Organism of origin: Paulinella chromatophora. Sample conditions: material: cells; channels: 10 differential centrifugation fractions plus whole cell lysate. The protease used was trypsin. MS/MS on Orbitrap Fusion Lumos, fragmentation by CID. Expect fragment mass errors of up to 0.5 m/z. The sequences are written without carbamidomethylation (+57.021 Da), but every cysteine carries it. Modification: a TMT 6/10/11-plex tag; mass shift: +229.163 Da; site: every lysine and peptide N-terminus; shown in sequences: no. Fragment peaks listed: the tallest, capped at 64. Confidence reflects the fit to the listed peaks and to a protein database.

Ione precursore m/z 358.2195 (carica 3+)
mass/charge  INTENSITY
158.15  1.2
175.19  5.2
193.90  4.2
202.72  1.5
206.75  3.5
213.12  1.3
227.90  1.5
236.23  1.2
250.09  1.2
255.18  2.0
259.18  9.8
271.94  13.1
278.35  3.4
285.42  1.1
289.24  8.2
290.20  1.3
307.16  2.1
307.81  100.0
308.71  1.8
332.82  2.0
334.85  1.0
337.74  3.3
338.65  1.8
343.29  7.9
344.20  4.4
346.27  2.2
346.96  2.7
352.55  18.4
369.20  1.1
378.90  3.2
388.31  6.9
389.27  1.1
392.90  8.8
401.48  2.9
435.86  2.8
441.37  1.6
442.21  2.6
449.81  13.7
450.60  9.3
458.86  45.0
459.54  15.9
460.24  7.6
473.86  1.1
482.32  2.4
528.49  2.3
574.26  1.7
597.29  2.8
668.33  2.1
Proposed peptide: RIDAVNR
Certainty: tentative
Other possibilities: RLDAVNR (tentative)
These differ only by I and L, which have the same mass.
Neutral mass: 1071.637 Da
Fragment annotation (best match):
b3++	307.81
parent-H2O+++	352.55
b6++	449.81
b5++	392.90
y2+	289.24
b4++	343.29
y3+	388.31
y1+	175.19
y3+ 13C	389.27